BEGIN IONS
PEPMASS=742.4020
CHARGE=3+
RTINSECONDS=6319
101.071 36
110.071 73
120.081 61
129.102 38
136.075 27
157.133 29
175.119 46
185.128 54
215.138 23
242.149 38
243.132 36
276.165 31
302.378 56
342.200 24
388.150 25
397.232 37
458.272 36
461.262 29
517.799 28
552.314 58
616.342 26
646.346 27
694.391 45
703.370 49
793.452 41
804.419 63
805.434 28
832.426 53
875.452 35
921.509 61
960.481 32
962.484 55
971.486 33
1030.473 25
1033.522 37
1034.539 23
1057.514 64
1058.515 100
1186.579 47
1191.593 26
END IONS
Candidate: VPGNLAAAVQLSAASATSSASPVR - 98%
Chemical formula: C94H161N29O33; Error: +1.4 ppm; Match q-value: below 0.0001; Observed mass: 2224.184 Da
Assignments: 101.07 imm Q, 175.12 y1, 242.15 int. AAV, 458.27 y4, 552.31 b6, 616.34 y6, 694.39 b8, 703.37 y7, 793.45 b9, 804.42 y8, 805.43 y8 isotope, 875.45 y9, 921.51 b10, 962.48 y10, 1033.52 y11, 1034.54 y11 isotope, 1191.59 y13

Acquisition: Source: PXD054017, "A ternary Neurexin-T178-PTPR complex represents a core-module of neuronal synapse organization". Species in the dataset: Mus musculus and Rattus norvegicus. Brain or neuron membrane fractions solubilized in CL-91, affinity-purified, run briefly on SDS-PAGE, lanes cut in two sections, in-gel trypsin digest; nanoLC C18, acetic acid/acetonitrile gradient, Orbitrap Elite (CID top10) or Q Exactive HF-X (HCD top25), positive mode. For digestion, trypsin was used. Fragmentation was done with HCD.